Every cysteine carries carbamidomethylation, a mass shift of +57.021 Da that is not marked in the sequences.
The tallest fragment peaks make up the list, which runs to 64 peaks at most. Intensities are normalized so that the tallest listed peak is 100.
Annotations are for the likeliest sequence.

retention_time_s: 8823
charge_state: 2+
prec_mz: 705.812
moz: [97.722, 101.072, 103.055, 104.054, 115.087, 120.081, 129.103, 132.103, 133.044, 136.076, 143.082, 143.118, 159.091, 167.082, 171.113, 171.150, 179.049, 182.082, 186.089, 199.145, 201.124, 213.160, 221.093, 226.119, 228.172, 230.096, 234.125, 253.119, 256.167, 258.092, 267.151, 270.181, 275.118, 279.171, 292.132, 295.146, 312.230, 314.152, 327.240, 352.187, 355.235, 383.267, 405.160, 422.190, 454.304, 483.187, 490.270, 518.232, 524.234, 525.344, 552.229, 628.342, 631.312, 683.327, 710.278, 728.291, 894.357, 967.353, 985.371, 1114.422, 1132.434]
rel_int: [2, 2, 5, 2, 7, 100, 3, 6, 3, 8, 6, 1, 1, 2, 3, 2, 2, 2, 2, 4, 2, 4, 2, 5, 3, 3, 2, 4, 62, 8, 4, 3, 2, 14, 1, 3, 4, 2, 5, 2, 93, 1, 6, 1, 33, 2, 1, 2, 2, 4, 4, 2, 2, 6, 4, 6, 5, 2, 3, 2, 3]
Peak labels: 132.10 = y1 +L; 279.17 = y2 +F; 683.33 = y5 +PCF; 221.09 = b2 +YG; 483.19 = b4 +FD; 728.29 = b7 +TGS; 985.37 = b9 +PC; 1132.43 = b10 +F; 710.28 = b7-H2O; 967.35 = b9-H2O; 1114.42 = b10-H2O; 405.16 = internal PCF; 552.23 = internal PCFF; 120.08 = imm(F); 133.04 = imm(C(cam)); 136.08 = imm(Y)
Ranking:
* YGFDTGSPCFFL | 85%
* anything else | 15%
Mods: only the fixed ones; Molecular formula: C67H87N13O19S; Intensity explained: 36%; Bond coverage: 6 of 11; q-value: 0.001; Source protein: Sodium/potassium-transporting ATPase subunit beta (NEMVEDRAFT_v1g237547, A7SVE8); Species: Nematostella vectensis; Measured neutral mass: 1409.609 Da; Cleavage: one end was not made by the enzyme

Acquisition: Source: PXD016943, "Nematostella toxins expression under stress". Sample from Nematostella vectensis. Conditions of this sample: material: whole polyps (3 females pooled); strain: North Carolina population; treatment: control (20 °C, normal conditions). Proteins were digested with trypsin. These are HCD spectra acquired on Q Exactive.